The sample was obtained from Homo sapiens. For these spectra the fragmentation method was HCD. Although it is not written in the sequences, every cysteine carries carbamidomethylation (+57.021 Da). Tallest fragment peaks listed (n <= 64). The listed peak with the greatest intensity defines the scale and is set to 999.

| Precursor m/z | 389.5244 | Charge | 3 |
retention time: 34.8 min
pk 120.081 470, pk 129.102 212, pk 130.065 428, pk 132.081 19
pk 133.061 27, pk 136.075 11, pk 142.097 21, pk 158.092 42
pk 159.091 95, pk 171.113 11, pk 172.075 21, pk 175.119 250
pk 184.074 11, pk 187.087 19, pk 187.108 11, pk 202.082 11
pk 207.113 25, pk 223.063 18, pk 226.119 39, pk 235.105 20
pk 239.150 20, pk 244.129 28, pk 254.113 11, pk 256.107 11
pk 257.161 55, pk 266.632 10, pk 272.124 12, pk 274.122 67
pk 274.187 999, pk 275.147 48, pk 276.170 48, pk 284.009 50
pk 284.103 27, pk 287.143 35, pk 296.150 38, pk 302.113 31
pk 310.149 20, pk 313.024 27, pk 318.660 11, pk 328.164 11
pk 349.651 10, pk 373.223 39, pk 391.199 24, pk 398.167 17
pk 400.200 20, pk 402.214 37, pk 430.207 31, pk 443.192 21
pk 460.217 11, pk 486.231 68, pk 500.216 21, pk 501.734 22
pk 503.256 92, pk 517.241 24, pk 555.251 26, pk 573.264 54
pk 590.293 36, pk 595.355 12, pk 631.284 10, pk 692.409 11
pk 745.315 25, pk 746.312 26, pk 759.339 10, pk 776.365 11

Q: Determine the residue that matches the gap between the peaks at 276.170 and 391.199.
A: The two peaks differ by 115.029; this matches aspartate (D), residue mass 115.027.

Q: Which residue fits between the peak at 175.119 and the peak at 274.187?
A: Gap 99.068: valine (V), residue mass 99.068.

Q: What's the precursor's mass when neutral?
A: Neutral mass = 3 × (m/z − 1.00728) = 1165.551 Da.

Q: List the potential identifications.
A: {"FKDWSNDVR": 0.99}

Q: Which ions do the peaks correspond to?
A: 175.119 (y(1)), 274.187 (y(2)), 503.256 (y(4)), 590.293 (y(5)), 776.365 (y(6)), 276.170 (b(2)), 391.199 (b(3)), 158.092 (y(1)-NH3), 257.161 (y(2)-NH3), 486.231 (y(4)-NH3), 573.264 (y(5)-NH3), 759.339 (y(6)-NH3), 501.734 (y(8)-NH3++), 202.082 (internal SN), 244.129 (internal KD), 302.113 (internal DW), 430.207 (internal KDW), 517.241 (internal KDWS), 120.081 (immonium F), 159.091 (immonium W)

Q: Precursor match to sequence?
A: Calculation gives m/z 389.5245, hence an error of -0.2 ppm.

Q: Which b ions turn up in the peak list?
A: b2 and b3.

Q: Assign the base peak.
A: At m/z 274.187 the ion is y(2), which denotes the last 2 residues (VR), charge 1+.

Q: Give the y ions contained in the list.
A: y1, y2, y4, y5 and y6.